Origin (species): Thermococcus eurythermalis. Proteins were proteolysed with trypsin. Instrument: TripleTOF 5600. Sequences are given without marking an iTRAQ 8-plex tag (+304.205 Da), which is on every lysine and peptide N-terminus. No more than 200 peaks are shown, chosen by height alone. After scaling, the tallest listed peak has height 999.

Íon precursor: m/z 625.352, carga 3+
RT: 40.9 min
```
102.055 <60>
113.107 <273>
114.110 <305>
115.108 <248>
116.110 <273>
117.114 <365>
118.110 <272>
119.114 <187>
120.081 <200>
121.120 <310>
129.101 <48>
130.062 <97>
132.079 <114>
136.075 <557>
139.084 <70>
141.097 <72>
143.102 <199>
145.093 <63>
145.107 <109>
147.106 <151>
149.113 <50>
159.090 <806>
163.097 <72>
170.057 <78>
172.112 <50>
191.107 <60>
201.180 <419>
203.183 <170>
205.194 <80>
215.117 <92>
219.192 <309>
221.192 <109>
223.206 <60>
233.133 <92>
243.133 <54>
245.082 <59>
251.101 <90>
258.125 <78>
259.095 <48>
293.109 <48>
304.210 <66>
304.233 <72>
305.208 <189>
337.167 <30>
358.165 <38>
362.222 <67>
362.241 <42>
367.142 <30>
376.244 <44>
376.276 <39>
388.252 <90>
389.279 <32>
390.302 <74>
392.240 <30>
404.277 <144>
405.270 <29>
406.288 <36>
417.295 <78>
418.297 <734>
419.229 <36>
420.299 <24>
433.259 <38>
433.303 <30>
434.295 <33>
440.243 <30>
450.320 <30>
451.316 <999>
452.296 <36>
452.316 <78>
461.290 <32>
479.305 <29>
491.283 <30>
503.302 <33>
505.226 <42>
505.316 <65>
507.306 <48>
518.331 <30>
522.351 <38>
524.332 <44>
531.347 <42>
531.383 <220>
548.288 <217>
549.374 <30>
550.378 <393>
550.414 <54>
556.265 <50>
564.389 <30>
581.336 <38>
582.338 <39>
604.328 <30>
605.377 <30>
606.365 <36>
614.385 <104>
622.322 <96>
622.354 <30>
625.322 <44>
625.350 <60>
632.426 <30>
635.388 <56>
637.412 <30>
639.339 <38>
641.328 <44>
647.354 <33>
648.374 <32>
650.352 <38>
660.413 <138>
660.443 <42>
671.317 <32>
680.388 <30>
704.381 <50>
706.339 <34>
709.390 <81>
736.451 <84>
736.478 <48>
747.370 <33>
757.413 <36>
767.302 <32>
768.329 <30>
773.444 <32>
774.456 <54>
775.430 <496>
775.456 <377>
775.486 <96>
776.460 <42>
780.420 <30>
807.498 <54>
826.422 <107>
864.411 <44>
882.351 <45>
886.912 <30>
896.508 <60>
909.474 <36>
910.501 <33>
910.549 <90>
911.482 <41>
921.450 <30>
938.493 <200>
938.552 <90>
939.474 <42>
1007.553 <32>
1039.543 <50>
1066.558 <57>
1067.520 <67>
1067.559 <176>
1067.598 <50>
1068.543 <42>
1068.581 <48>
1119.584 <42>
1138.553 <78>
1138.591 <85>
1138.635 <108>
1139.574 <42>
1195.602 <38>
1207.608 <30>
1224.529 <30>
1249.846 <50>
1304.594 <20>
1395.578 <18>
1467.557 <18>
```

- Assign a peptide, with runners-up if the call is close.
  LIEDYEAWVK
Confidence: 0.99

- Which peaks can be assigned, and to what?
  451.316 (y1), 550.378 (y2), 736.478 (y3), 807.498 (y4), 418.297 (b1), 531.383 (b2), 660.413 (b3), 775.456 (b4), 1067.559 (b6), 1138.591 (b7), 434.295 (y1-NH3), 390.302 (a1), 632.426 (a3), 102.055 (imm. E), 136.075 (imm. Y), 159.090 (imm. W), 113.107 (reporter), 114.110 (reporter), 115.108 (reporter), 116.110 (reporter), 117.114 (reporter), 118.110 (reporter), 119.114 (reporter), 121.120 (reporter), 452.316 (y1 iso1), 776.460 (b4 iso1)